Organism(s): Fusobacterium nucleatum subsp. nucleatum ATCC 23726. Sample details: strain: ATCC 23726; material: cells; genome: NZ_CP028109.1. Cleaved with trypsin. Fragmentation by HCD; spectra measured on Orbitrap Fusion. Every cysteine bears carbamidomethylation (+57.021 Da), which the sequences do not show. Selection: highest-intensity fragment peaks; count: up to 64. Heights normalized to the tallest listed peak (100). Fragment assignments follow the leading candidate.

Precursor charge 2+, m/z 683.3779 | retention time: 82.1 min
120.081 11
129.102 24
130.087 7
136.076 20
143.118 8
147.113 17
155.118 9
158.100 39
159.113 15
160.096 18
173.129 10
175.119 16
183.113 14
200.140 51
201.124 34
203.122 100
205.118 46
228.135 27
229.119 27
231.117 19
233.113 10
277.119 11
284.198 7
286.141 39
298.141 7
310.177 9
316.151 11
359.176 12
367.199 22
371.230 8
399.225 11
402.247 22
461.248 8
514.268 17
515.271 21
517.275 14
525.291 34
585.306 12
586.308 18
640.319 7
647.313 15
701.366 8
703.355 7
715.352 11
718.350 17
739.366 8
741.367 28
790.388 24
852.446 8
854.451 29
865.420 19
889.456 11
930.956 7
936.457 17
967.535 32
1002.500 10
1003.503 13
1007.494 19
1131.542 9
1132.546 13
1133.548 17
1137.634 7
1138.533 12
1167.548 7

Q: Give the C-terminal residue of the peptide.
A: That is arginine (R).

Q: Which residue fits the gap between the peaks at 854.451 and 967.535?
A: Between the peaks lies a gap of 113.084, matching leucine or isoleucine (L/I), for which the residue mass is 113.084.

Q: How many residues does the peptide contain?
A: Residues: 12.

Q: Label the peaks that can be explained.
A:
175.12: y1
201.12: a2
229.12: b2
284.20: internal LGI
286.14: b3
371.23: a4
399.23: b4
525.29: y4
640.32: y5
741.37: y6
854.45: y7
967.54: y8
1137.63: y10

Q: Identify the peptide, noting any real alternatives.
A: DLGILITDHNVR, confident, 99%

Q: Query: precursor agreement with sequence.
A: The m/z calculates to 683.3779, so the error is 0.0 ppm.